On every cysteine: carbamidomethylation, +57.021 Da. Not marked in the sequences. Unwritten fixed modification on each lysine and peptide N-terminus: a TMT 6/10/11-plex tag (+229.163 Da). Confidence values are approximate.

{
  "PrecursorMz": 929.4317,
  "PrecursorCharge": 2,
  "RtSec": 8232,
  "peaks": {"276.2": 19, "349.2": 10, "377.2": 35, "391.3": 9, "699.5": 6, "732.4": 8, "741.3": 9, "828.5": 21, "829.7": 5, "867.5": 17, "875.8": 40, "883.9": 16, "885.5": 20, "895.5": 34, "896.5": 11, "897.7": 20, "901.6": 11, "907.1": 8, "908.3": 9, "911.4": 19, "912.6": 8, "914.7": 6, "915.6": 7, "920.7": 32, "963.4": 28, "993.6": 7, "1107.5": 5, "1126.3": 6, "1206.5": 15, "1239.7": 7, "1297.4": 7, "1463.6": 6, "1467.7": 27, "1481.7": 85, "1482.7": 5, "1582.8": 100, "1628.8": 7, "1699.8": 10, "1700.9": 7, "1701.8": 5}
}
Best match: FPSGNYPSCLDDTR
Probability: 99%
Mass error: -4.2 ppm; Intensity explained: 63%; Cleavages seen: 7 of 13; Protein's organism: Rattus norvegicus
Marked peaks:
- 276.2: y2
- 349.2: a1
- 377.2: b1
- 391.3: y3
- 732.4: b5
- 741.3: y13 2+
- 867.5: a6
- 895.5: b6
- 896.5: b6 isotope
- 920.7: precursor-H2O 2+
- 963.4: y8
- 1239.7: b9
- 1297.4: y11
- 1463.6: y13-H2O
- 1467.7: b11
- 1481.7: y13
- 1482.7: y13 isotope
- 1582.8: b12

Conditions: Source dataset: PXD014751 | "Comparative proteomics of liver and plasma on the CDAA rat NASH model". Sample source (organism): Rattus norvegicus. Sample details: strain: Han Wistar (RjHan:WI); time: 12 weeks on diet; diet: CDAA and CSAA animals mixed in one TMT plex. Digestion: trypsin. Note that the data were acquired on Orbitrap Fusion Lumos with CID fragmentation. Low-resolution MS/MS; allow 0.5 m/z on fragment masses.